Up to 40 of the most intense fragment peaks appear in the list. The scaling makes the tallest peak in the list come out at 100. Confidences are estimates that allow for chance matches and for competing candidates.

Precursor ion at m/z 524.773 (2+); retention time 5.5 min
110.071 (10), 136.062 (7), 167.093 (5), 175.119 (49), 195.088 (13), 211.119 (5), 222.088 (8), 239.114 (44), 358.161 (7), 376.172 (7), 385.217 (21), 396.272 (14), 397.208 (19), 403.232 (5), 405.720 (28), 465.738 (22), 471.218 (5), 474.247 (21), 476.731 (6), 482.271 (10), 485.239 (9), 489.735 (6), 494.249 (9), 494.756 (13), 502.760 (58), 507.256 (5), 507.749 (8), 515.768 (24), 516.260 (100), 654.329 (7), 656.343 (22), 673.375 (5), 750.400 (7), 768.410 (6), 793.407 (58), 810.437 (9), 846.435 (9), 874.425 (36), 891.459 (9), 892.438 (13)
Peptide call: THHNRVER [99%]
Mods: none
Theoretical neutral mass: 1047.5322 Da
Intensity explained: 69%
Bond coverage: 5 of 7
Protein match: GMP synthase (glutamine-hydrolyzing) (Amuc_0738, B2UQ39)
Observed mass: 1047.531 Da
Residues the ladder does not order: N4-R5, V6-E7
Ions assigned:
175.119 → y1
403.232 → y3
673.375 → y5
810.437 → y6
405.720 → y6^2+
474.247 → y7^2+
239.114 → b2
376.172 → b3
874.425 → b7
385.217 → y3-H2O
656.343 → y5-NH3
793.407 → y6-NH3
397.208 → y6-NH3^2+
465.738 → y7-NH3^2+
358.161 → b3-H2O
211.119 → a2
846.435 → a7
515.768 → p-H2O^2+
516.260 → p-NH3^2+
110.071 → imm. H

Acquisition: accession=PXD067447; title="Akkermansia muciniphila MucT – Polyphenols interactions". The material is from Akkermansia muciniphila ATCC BAA-835. The sample: strain: MucT (ATCC BAA-835); material: cells; medium: basal medium; treatment: vehicle control; time: 12 h. The peptides result from digestion with trypsin. MS2 spectra: HCD, acquired on Orbitrap Exploris 480.